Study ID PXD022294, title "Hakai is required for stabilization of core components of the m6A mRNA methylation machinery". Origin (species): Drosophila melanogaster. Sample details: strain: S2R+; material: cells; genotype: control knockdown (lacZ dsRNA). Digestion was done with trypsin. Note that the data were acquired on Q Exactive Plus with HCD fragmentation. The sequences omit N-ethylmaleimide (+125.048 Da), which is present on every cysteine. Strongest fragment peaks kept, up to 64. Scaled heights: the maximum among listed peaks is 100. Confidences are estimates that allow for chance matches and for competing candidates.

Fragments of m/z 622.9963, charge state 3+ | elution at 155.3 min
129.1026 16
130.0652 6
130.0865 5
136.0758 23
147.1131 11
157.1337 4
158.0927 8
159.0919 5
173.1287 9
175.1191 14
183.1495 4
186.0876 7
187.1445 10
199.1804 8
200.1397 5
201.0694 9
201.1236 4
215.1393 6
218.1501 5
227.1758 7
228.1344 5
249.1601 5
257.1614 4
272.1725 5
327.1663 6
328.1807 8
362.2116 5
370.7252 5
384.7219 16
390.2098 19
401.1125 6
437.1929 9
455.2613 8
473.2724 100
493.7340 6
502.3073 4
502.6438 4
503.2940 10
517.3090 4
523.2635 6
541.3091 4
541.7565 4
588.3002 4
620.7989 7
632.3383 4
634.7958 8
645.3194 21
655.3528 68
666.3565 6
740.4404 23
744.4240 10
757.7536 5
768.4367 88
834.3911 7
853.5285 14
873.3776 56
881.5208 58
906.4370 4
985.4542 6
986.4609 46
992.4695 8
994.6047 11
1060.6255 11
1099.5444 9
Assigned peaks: 147.1131 y1 +K | 218.1501 y2 +A | 473.2724 y5 +PGT | 588.3002 y6 +D | 645.3194 y7 +G | 873.3776 y8 +C | 437.1929 y8^2 | 986.4609 y9 +I | 493.7340 y9^2 | 1099.5444 y10 +L | 541.3091 b5 | 655.3528 b6 +N | 328.1807 b6^2 | 768.4367 b7 +L | 384.7219 b7^2 | 881.5208 b8 +L | 994.6047 b9 +I | 129.1026 y1-H2O | 130.0865 y1-NH3 | 200.1397 y2-H2O | 201.1236 y2-NH3 | 455.2613 y5-H2O | 228.1344 y5-H2O^2 | 740.4404 a7 | 853.5285 a8 | 199.1804 internal LL-CO | 227.1758 internal LL | 327.1663 internal PGTA | 401.1125 internal CGD
Possible identities:
#1 VRGDINLLICGDPGTAK [high]
Modified residues: only the fixed ones | Elemental formula: C80H135N23O26S | Mass error: +0.1 ppm | Cleavages seen: 10 of 16 | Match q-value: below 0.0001 | Observed mass: 1865.967 Da | Order not shown by the fragments: V1-I5, P13-T15
Looks chimeric with: TVAFHHEYPWILSASDDQTIR (4+), giving 175.1191 y1 | 517.3090 y4 | 632.3383 y5 | 834.3911 y7 | 985.4542 b8 | 992.4695 y9